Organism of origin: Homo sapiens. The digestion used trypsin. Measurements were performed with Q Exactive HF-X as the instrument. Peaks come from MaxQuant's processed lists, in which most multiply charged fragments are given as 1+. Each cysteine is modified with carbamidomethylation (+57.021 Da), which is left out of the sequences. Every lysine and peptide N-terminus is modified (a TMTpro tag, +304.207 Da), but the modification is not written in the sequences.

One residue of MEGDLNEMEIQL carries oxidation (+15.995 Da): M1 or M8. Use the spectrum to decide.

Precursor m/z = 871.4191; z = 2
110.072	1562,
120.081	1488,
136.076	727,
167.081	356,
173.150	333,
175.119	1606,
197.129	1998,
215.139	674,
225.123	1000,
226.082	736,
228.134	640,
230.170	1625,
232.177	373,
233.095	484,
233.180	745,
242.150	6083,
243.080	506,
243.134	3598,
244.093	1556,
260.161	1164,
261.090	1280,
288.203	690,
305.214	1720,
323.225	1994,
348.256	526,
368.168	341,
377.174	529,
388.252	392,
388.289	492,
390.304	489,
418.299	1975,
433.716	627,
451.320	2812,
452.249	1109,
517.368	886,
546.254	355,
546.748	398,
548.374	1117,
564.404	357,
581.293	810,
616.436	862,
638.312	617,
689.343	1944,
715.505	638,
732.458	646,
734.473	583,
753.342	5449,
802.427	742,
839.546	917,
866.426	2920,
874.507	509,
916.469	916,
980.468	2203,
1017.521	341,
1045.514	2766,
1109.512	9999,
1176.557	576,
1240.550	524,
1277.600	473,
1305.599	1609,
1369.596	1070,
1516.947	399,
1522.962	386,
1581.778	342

With the modification on M1 there is a fit to b4 at 753.342, b5 at 866.426 and b7 at 1109.512; with it on M8 there is not. The site is M1, and the peptide is written M[Oxidation]EGDLNEMEIQL.

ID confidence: 99%
Interpreted peaks:
y2 +QL	260.161
b1 +M[Oxidation]	452.249
b2 +E	581.293
b3 +G	638.312
b4 +D	753.342
b5 +L	866.426
b6 +N	980.468
b7 +E	1109.512
b8 +M	1240.550
b9 +E	1369.596
y2-18	242.150
y2-17	243.134
b4-64	689.343
b5-64	802.427
b6-64	916.469
b7-64	1045.514
b8-64	1176.557
b9-64	1305.599
intact tag	305.214